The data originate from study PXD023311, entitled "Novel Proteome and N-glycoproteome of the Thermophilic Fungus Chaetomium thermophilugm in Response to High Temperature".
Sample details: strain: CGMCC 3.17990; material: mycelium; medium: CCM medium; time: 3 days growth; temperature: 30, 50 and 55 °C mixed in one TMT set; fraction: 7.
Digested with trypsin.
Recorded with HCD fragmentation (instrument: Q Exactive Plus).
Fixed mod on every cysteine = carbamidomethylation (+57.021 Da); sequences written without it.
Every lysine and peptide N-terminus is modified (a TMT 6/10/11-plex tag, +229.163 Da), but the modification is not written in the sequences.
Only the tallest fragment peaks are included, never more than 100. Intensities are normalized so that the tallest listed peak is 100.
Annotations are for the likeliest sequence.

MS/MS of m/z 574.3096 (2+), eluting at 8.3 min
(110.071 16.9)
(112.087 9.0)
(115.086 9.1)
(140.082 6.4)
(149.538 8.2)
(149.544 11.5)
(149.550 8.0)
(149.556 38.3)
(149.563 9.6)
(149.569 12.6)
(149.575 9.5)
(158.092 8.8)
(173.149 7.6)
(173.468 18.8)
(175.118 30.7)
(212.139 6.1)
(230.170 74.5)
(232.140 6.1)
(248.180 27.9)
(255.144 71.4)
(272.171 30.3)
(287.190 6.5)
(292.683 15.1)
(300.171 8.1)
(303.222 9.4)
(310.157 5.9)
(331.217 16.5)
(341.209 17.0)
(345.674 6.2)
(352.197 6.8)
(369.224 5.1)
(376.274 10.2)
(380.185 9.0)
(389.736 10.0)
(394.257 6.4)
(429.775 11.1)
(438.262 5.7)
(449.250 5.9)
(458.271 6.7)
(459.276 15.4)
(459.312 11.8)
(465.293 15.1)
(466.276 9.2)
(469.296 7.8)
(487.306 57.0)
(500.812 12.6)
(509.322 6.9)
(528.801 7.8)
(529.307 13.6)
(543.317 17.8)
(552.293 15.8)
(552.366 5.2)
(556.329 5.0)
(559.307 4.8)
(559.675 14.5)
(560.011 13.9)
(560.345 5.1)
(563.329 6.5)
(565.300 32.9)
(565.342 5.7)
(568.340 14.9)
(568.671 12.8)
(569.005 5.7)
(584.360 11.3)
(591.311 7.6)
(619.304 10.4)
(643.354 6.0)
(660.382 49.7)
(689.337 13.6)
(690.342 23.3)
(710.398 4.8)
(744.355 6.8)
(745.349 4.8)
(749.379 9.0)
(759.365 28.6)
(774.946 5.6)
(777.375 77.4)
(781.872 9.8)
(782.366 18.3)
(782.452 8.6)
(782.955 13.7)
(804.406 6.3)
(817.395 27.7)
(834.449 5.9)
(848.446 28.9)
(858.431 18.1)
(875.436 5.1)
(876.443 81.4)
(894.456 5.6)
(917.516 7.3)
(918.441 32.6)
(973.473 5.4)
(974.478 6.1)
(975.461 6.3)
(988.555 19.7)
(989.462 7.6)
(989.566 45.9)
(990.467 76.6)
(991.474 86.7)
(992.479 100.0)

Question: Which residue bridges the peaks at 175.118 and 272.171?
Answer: Delta = 97.053; match: proline (P) (residue mass 97.053).

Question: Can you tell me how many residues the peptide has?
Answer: 8 residues in total.

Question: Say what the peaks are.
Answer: y1 at 175.12 | y2 at 272.17 | y4 at 458.27 | y5 at 529.31 | y6 at 689.34 | y7 at 817.40 | b1 at 331.22 | b2 at 459.28 | b3 at 619.30 | b4 at 690.34 | b5 at 777.38 | b6 at 876.44 | y1-NH3 at 158.09 | y2-NH3 at 255.14 | b5-H2O at 759.37 | b6-H2O at 858.43 | a1 at 303.22 | a3 at 591.31 | a5 at 749.38 | a6 at 848.45 | parent-H2O++ at 565.30 | immonium R-NH3 at 112.09 | tag ion at 230.17

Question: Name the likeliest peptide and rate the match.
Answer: TQCASVPR
Match confidence: 0.99
Not ruled out: none found

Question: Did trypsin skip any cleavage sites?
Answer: Count: 0.